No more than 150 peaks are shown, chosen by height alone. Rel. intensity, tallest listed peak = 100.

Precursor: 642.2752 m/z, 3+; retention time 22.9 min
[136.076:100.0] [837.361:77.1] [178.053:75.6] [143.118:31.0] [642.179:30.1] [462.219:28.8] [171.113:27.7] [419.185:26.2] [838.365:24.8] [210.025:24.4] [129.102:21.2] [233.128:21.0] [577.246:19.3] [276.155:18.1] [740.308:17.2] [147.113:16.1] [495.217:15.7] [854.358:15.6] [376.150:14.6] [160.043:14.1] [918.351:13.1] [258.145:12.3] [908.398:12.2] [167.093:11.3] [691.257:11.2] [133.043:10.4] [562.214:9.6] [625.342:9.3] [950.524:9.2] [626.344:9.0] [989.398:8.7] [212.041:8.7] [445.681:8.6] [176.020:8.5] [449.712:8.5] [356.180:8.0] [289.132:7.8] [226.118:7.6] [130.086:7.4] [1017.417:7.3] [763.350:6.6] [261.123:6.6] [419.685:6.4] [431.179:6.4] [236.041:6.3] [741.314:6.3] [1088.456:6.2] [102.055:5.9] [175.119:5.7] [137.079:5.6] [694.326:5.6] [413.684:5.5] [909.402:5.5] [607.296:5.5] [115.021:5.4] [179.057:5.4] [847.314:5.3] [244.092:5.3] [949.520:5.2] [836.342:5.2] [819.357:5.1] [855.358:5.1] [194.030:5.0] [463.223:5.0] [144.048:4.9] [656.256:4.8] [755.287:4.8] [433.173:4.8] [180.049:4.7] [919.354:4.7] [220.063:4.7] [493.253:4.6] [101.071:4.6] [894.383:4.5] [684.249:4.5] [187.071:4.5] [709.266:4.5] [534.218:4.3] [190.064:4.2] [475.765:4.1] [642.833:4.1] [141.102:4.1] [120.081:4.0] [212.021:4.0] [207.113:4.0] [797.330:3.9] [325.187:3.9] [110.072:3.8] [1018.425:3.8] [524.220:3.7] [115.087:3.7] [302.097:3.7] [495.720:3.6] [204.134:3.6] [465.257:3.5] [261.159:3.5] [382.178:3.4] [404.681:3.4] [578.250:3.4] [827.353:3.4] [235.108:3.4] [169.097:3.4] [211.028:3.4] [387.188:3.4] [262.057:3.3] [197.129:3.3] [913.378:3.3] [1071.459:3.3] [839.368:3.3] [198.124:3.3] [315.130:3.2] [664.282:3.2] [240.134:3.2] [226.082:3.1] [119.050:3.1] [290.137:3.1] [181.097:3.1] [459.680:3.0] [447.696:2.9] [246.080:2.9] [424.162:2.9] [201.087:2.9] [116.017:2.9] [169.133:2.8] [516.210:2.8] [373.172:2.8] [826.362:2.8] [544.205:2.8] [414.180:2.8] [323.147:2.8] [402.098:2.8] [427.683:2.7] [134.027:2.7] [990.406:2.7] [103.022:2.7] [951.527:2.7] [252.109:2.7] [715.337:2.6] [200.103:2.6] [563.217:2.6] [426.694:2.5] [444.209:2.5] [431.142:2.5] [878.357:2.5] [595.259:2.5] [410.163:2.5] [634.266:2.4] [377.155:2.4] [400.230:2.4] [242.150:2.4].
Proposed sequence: VAAGH[+57.0215]NSC[+57.0215]YAPYDGEEK
Certainty: 70%
Close rivals: something unlisted [30%]
Measured neutral mass: 1923.804 Da
Assignments: y1+ 147.113 | y2+ 276.155 | y4+ 462.219 | y5+ 577.246 | y6+ 740.308 | y7+ 837.361 | y7++ 419.185 | y8+ 908.398 | y9+ 1071.459 | y16++ 913.378 | b2+ 171.113 | b3+ 242.150 | b5+ 493.253 | b6+ 607.296 | b7+ 694.326 | b8+ 854.358 | b8++ 427.683 | b9+ 1017.417 | b10+ 1088.456 | y1-H2O+ 129.102 | y1-NH3+ 130.086 | y2-H2O+ 258.145 | y3-H2O+ 387.188 | y4-H2O+ 444.209 | y7-H2O+ 819.357 | b8-H2O+ 836.342 | a2+ 143.118 | a5+ 465.257 | a8+ 826.362 | int(AP-CO) 141.102 | int(AP) 169.097 | int(GE) 187.071 | int(AAG) 200.103 | int(YA-CO) 207.113 | int(PY-CO) 233.128 | int(YA) 235.108 | int(GH[+57.0215]) 252.109 | int(PY) 261.123 | int(DGE) 302.097 | int(AGH[+57.0215]) 323.147 | int(PYD) 376.150 | int(DGEE) 431.142 | int(PYDG) 433.173 | int(PYDGE) 562.214 | int(PYDGEE) 691.257 | imm(E) 102.055 | imm(H) 110.072 | imm(C(cam)) 133.043 | imm(Y) 136.076 | imm(Y) 13C 137.079 | int(PYD) 13C 377.155 | y7++ 13C 419.685 | y4+ 13C 463.223 | int(PYDGE) 13C 563.217 | y5+ 13C 578.250 | y6+ 13C 741.314 | y7+ 13C 838.365 | y7+ 13C2 839.368 | b8+ 13C 855.358 | y8+ 13C 909.402 | b9+ 13C 1018.425

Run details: This sample is of Macrostomum lignano origin. Conditions of this sample: strain: DV1; material: adhesive footprints. Proteolysis was carried out with trypsin. The spectra come from Q Exactive, and fragmentation was by HCD.